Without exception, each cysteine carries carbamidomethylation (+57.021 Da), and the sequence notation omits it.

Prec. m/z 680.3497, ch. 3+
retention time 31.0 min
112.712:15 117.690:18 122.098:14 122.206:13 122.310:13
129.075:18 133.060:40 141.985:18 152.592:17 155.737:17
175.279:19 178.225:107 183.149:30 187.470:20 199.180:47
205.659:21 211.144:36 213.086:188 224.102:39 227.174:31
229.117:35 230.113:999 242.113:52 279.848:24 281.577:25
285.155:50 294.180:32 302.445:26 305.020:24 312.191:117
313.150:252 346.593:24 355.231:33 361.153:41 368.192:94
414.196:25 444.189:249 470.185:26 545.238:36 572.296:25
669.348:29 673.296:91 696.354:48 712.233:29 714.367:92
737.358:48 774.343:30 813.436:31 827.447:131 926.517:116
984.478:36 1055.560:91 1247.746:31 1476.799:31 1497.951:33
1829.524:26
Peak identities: 133.060 -> y1 +N | 230.113 -> y2 +P | 361.153 -> y3 +M | 673.296 -> y7 | 774.343 -> y8 +T | 984.478 -> y10 +PL | 227.174 -> b2 +LL | 355.231 -> b3 +Q | 714.367 -> b6 +ETE | 827.447 -> b7 +L | 926.517 -> b8 +V | 1055.560 -> b9 +E | 213.086 -> y2-NH3 | 696.354 -> b6-H2O | 199.180 -> a2 | 183.149 -> internal PL-CO | 211.144 -> internal PL | 224.102 -> internal PSG-H2O | 229.117 -> internal VE | 242.113 -> internal PSG | 294.180 -> internal PLT-H2O | 312.191 -> internal PLT | 313.150 -> internal PSGA | 444.189 -> internal PSGAM
Candidate: LLQETELVEPLTPSGAMPN
Estimated confidence: 99%
Next best: none in contention
Modified residues: none
Molecular formula: C89H147N21O31S
Error: -1.0 ppm
Matched intensity: 75%
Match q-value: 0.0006
From protein: Receptor tyrosine-protein kinase erbB-2 (ERBB2, P04626)
Protein positions: 690-708
Organism: Homo sapiens
Residues the ladder does not order: E4-E6, P10-L11, P13-A16

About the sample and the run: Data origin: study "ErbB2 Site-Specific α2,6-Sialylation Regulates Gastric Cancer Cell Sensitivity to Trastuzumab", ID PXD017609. Species sampled: Homo sapiens. Conditions of this sample: material: ErbB2 immunoprecipitate, gel band. Protease for the digest: trypsin. Spectra from Orbitrap Fusion, fragmentation method HCD.